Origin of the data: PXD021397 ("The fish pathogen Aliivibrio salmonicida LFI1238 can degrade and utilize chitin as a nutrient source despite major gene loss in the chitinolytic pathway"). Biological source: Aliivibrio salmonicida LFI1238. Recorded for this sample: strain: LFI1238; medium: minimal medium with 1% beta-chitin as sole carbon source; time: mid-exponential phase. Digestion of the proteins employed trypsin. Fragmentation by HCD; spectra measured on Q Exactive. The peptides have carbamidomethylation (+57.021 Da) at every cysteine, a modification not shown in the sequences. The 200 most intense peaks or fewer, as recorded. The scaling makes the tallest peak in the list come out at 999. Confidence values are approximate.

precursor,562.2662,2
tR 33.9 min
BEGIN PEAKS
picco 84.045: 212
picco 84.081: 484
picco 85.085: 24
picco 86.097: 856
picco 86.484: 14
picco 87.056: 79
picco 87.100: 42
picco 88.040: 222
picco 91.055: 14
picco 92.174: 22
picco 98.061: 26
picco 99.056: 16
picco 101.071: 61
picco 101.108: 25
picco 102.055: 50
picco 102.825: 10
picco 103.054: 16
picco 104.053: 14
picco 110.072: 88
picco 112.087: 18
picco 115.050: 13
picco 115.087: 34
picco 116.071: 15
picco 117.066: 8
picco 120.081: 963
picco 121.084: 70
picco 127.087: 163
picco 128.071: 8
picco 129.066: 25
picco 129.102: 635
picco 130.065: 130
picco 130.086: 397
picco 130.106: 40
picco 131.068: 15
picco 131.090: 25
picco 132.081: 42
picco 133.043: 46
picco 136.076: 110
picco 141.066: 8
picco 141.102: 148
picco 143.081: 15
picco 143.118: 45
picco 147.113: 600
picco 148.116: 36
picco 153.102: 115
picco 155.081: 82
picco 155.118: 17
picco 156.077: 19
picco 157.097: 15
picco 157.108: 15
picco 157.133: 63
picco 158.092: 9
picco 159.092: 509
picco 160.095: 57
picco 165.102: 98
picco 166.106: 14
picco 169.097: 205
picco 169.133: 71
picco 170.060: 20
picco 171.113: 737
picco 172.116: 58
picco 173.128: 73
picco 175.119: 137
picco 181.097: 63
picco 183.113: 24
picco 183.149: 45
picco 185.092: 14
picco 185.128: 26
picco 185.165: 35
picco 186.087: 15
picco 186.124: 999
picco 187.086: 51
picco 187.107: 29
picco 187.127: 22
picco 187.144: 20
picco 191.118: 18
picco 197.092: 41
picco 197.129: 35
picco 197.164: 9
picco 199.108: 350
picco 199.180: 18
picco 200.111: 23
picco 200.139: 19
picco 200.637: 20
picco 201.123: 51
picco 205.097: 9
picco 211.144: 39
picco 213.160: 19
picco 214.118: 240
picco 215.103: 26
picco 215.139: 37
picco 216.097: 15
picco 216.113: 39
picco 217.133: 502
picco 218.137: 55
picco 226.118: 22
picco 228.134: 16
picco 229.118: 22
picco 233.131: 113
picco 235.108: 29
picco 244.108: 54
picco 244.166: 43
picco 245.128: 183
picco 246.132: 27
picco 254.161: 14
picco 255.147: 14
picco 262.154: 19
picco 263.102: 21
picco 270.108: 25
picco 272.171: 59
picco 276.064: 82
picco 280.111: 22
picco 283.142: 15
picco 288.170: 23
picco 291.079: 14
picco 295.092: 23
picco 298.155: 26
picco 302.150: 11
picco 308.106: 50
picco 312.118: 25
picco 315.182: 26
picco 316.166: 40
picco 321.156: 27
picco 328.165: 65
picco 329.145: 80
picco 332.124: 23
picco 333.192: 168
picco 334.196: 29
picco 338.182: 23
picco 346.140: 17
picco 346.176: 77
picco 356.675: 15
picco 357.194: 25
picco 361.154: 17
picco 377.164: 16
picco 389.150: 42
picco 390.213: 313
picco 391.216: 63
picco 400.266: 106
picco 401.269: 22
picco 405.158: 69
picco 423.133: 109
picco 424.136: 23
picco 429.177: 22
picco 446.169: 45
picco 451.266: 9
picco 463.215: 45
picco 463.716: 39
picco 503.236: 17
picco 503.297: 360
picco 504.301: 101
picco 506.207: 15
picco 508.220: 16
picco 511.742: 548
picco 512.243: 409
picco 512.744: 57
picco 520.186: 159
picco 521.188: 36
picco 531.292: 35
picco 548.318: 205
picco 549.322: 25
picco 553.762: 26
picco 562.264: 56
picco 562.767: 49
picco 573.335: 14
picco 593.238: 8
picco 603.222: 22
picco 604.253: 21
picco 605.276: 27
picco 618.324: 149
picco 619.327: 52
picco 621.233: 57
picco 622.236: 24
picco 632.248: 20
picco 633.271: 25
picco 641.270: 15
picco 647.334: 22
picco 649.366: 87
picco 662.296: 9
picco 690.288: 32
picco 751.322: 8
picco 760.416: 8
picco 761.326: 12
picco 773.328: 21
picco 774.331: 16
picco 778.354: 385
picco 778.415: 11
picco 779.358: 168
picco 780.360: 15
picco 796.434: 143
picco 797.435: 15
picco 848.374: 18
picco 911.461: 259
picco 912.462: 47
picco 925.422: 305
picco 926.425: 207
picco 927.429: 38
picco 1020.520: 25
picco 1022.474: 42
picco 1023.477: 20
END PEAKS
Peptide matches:
  TPFCDIGWK (very high, 99%)
Chemical formula: C52H74N12O14S
Calculated mass: 1122.5168 Da
Share of listed intensity explained: 66%
Backbone bonds with an ion: 8 of 8
Source protein: N-acetyl-gamma-glutamyl-phosphate reductase (argC, B6EMN6)
Location: 286-294
Protein's organism: Aliivibrio salmonicida
Order not shown by the fragments: none
Interpreted peaks: [(147.113, "y_1"), (333.192, "y_2"), (390.213, "y_3"), (503.297, "y_4"), (618.324, "y_5"), (778.354, "y_6"), (925.422, "y_7"), (463.215, "y_7++"), (1022.474, "y_8"), (511.742, "y_8++"), (199.108, "b_2"), (346.176, "b_3"), (506.207, "b_4"), (621.233, "b_5"), (129.102, "y_1-H2O"), (130.086, "y_1-NH3"), (315.182, "y_2-H2O"), (316.166, "y_2-NH3"), (761.326, "y_6-NH3"), (181.097, "b_2-H2O"), (328.165, "b_3-H2O"), (603.222, "b_5-H2O"), (773.328, "b_7-H2O"), (171.113, "a_2"), (593.238, "a_5"), (562.264, "precursor++"), (201.123, "int. DI-CO"), (216.113, "int. GW-CO"), (217.133, "int. PF-CO"), (229.118, "int. DI"), (244.108, "int. GW"), (245.128, "int. PF"), (276.064, "int. CD"), (280.111, "int. FC-CO"), (308.106, "int. FC"), (357.194, "int. IGW"), (389.150, "int. CDI"), (405.158, "int. PFC"), (423.133, "int. FCD"), (446.169, "int. CDIG"), (520.186, "int. PFCD"), (633.271, "int. PFCDI"), (690.288, "int. PFCDIG"), (84.081, "imm. K-NH3"), (86.097, "imm. L/I"), (88.040, "imm. D"), (101.108, "imm. K"), (120.081, "imm. F"), (133.043, "imm. C(cam)"), (159.092, "imm. W"), (85.085, "imm. K-NH3 isotope"), (87.100, "imm. L/I isotope"), (121.084, "imm. F isotope"), (130.106, "y_1-H2O isotope"), (131.090, "y_1-NH3 isotope"), (148.116, "y_1 isotope"), (160.095, "imm. W isotope"), (172.116, "a_2 isotope"), (200.111, "b_2 isotope"), (218.137, "int. PF-CO isotope"), (246.132, "int. PF isotope"), (334.196, "y_2 isotope"), (391.216, "y_3 isotope"), (424.136, "int. FCD isotope"), (463.716, "y_7++ isotope"), (504.301, "y_4 isotope"), (512.243, "y_8++ isotope"), (512.744, "y_8++ 2nd isotope"), (521.188, "int. PFCD isotope"), (562.767, "precursor++ isotope"), (619.327, "y_5 isotope"), (622.236, "b_5 isotope"), (774.331, "b_7-H2O isotope"), (779.358, "y_6 isotope"), (780.360, "y_6 2nd isotope"), (926.425, "y_7 isotope"), (927.429, "y_7 2nd isotope"), (1023.477, "y_8 isotope")]